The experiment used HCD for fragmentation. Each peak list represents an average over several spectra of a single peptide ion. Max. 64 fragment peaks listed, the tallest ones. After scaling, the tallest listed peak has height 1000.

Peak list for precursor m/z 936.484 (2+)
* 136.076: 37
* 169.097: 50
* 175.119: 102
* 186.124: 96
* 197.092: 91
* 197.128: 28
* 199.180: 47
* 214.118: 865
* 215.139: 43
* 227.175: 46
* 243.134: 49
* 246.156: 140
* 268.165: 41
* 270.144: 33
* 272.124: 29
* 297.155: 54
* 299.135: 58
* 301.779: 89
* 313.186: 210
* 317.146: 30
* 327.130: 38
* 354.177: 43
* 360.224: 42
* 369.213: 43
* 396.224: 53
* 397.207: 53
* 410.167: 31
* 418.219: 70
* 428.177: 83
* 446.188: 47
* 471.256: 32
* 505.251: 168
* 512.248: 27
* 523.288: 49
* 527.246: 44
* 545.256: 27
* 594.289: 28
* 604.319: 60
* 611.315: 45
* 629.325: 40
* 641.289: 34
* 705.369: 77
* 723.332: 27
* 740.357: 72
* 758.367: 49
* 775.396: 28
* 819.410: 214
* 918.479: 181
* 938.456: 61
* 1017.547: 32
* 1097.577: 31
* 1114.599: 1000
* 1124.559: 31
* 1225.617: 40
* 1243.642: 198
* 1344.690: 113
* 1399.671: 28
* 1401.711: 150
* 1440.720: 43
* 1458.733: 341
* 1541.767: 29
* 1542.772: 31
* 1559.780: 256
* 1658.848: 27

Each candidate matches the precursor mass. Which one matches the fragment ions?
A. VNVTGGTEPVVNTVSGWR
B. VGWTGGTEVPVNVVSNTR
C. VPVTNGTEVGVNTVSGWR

VNVTGGTEPVVNTVSGWR, labeled A.

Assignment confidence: 99%
Interpreted peaks: y(1) (175.119); a(2) (186.124); b(2)-NH3 (197.092); internal-PV (197.128); b(2) (214.118); b(3) (313.186); internal-TGGT (317.146); b(4)-H2O (396.224); b(4)-NH3 (397.207); y(3) (418.219); b(5) (471.256); y(4) (505.251); y(5) (604.319); b(7)-H2O (611.315); b(7) (629.325); y(6) (705.369); b(8)-H2O (740.357); b(8) (758.367); y(7) (819.410); y(8) (918.479); y(9) (1017.547); y(10)-NH3 (1097.577); y(10) (1114.599); y(11) (1243.642); y(12) (1344.690); y(13) (1401.711); y(14)-H2O (1440.720); y(14) (1458.733); y(15)-H2O (1541.767); y(15)-H2O iso1 (1542.772); y(15) (1559.780); y(16) (1658.848)